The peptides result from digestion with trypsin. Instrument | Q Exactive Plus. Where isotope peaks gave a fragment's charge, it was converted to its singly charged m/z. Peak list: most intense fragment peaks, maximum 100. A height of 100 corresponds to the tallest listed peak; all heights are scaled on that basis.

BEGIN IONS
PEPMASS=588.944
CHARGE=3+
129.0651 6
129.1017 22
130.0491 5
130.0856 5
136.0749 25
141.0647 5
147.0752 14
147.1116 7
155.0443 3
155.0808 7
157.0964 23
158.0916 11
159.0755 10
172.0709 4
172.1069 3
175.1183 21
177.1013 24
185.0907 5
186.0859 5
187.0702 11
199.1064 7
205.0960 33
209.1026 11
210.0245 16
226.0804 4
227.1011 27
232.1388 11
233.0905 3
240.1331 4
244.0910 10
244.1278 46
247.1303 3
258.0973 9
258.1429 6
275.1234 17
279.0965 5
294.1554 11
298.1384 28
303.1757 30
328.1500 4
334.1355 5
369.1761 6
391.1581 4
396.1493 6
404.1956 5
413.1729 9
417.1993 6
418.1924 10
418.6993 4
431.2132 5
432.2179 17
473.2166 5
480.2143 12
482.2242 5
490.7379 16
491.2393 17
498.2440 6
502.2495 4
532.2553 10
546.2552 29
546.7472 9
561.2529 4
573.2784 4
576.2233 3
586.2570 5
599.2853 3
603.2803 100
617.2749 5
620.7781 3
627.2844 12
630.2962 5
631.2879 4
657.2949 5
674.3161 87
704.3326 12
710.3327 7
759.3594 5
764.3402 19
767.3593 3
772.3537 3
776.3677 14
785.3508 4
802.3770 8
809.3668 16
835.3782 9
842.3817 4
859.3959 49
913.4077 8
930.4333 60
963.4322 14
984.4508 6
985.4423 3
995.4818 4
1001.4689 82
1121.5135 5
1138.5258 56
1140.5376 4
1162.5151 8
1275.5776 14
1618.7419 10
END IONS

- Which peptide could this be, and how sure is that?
  FGQ(+0.98)GVHHAAGQAGNEAGR
Certainty: very strong, 99%

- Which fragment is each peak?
  y1 175.12, y2 232.14, y3 303.18, y4 432.22, y5 546.26, y6 603.28, y7 674.32, y8 802.38, y9 859.40, y10 930.43, y11 1001.47, y12 1138.53, y13 1275.58, y17++ 809.37, b2 205.10, b3 334.14, b4 391.16, b6 627.28, b7 764.34, b8 835.38, b8++ 418.19, b10 963.43, b10++ 482.22, y1-NH3 158.09, y6-NH3 586.26, y7-NH3 657.29, y8-NH3 785.35, y10-NH3 913.41, y11-NH3 984.45, y12-NH3++ 561.25, y16-NH3++ 772.35, b10-H2O++ 473.22, a2 177.10, a6 599.29, internal AG 129.07, internal GV-CO 129.10, internal GV 157.10, internal GQ(+0.98)-CO 159.08, internal GN 172.07, internal GQ 186.09, internal GQ(+0.98) 187.07, internal HA 209.10, internal NE-H2O 226.08, internal NE 244.09, internal HH-CO 247.13, internal HH 275.12, internal GVH 294.16, internal HHAA 417.20, internal GVHH 431.21

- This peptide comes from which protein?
  Suprabasin (SBSN, Q6UWP8), residues 170 to 187.

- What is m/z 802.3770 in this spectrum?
  m/z 802.3770: y8, the last 8 residues (QAGNEAGR), charge 1+.

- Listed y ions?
  y1, y2, y3, y4, y5, y6, y7, y8, y9, y10, y11, y12, y13 and y17.